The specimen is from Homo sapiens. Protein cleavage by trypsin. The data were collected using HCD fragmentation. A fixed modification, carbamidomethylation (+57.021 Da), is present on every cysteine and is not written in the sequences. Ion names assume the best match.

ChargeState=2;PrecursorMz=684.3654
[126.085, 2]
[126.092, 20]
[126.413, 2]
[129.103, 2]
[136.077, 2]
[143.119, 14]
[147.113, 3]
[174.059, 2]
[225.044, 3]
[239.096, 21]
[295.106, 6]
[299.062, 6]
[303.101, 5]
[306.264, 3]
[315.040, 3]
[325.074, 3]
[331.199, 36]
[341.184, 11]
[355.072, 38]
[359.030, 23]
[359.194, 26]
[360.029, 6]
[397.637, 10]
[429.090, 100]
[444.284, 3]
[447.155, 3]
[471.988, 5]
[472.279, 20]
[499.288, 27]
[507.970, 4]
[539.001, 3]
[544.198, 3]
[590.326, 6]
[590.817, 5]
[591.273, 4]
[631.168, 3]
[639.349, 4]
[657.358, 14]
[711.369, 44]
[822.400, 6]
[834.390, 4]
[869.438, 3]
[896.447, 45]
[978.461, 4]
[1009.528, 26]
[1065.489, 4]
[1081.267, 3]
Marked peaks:
147.113	y1 +K
331.199	y3 +PS
499.288	y5 +PA
711.369	y7 +PD
896.447	y9 +GQ
1009.528	y10 +L
359.194	b3 +[+42.0106]-TSK
472.279	b4 +L
657.358	b6 +GQ
869.438	b8 +PD
129.103	y1-H2O
822.400	y8-NH3
341.184	b3-H2O
639.349	b6-H2O
444.284	a4
Plausible peptides: {"[+42.0106]-TSKLGQPDPAPSK": 0.98}
Modifications: acetylation on the N-terminus | Formula: C59H98N16O21 | Theoretical neutral mass: 1366.7092 Da | Share of listed intensity explained: 46% | Organism: Homo sapiens